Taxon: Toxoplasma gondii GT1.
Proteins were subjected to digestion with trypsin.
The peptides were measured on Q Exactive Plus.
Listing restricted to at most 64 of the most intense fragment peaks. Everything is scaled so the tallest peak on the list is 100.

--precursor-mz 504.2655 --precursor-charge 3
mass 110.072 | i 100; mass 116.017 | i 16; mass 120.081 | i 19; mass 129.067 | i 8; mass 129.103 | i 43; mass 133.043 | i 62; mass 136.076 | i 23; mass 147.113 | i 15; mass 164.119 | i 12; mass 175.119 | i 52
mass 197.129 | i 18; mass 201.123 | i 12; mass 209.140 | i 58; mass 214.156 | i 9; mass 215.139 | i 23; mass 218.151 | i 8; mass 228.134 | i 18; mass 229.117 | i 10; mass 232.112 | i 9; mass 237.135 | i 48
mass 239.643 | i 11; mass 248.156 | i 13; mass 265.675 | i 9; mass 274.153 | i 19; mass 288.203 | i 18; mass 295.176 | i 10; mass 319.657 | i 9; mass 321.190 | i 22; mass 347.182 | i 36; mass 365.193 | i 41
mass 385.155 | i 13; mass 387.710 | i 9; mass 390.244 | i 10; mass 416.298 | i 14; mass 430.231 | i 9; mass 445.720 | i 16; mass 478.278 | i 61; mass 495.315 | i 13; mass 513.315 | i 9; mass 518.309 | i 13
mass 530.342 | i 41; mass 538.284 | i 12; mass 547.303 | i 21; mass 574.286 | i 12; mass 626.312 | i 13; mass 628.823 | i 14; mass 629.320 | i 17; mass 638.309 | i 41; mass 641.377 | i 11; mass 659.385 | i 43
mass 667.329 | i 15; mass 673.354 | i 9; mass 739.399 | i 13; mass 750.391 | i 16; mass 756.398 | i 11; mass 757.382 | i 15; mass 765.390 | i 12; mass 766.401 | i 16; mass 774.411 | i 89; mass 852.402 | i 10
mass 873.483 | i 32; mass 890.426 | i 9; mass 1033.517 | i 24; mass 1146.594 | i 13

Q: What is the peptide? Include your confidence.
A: HVQLC[+57.0215]VDENKLR
Posterior probability: 0.99

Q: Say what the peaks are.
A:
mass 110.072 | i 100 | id immonium H; mass 116.017 | i 16 | id ?; mass 120.081 | i 19 | id ?; mass 129.067 | i 8 | id ?; mass 129.103 | i 43 | id ?; mass 133.043 | i 62 | id immonium C(cam); mass 136.076 | i 23 | id ?; mass 147.113 | i 15 | id ?; mass 164.119 | i 12 | id ?; mass 175.119 | i 52 | id y1
mass 197.129 | i 18 | id ?; mass 201.123 | i 12 | id ?; mass 209.140 | i 58 | id a2; mass 214.156 | i 9 | id ?; mass 215.139 | i 23 | id ?; mass 218.151 | i 8 | id ?; mass 228.134 | i 18 | id VQ internal; mass 229.117 | i 10 | id ?; mass 232.112 | i 9 | id ?; mass 237.135 | i 48 | id b2
mass 239.643 | i 11 | id b4++; mass 248.156 | i 13 | id ?; mass 265.675 | i 9 | id y4++; mass 274.153 | i 19 | id ?; mass 288.203 | i 18 | id y2; mass 295.176 | i 10 | id ?; mass 319.657 | i 9 | id b5++; mass 321.190 | i 22 | id y5-H2O++; mass 347.182 | i 36 | id b3-H2O; mass 365.193 | i 41 | id b3
mass 385.155 | i 13 | id ?; mass 387.710 | i 9 | id y6++; mass 390.244 | i 10 | id ?; mass 416.298 | i 14 | id y3; mass 430.231 | i 9 | id ?; mass 445.720 | i 16 | id ?; mass 478.278 | i 61 | id b4; mass 495.315 | i 13 | id ?; mass 513.315 | i 9 | id y4-NH3; mass 518.309 | i 13 | id ?
mass 530.342 | i 41 | id y4; mass 538.284 | i 12 | id ?; mass 547.303 | i 21 | id ?; mass 574.286 | i 12 | id ?; mass 626.312 | i 13 | id ?; mass 628.823 | i 14 | id y10-H2O++; mass 629.320 | i 17 | id y10-NH3++; mass 638.309 | i 41 | id b5; mass 641.377 | i 11 | id y5-H2O; mass 659.385 | i 43 | id y5
mass 667.329 | i 15 | id ?; mass 673.354 | i 9 | id ?; mass 739.399 | i 13 | id ?; mass 750.391 | i 16 | id ?; mass 756.398 | i 11 | id y6-H2O; mass 757.382 | i 15 | id y6-NH3; mass 765.390 | i 12 | id ?; mass 766.401 | i 16 | id ?; mass 774.411 | i 89 | id y6; mass 852.402 | i 10 | id b7
mass 873.483 | i 32 | id y7; mass 890.426 | i 9 | id ?; mass 1033.517 | i 24 | id y8; mass 1146.594 | i 13 | id y9

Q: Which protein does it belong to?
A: Putative eukaryotic initiation factor-3 subunit 10 (TGGT1_201680, S7WB14), residues 55 to 66.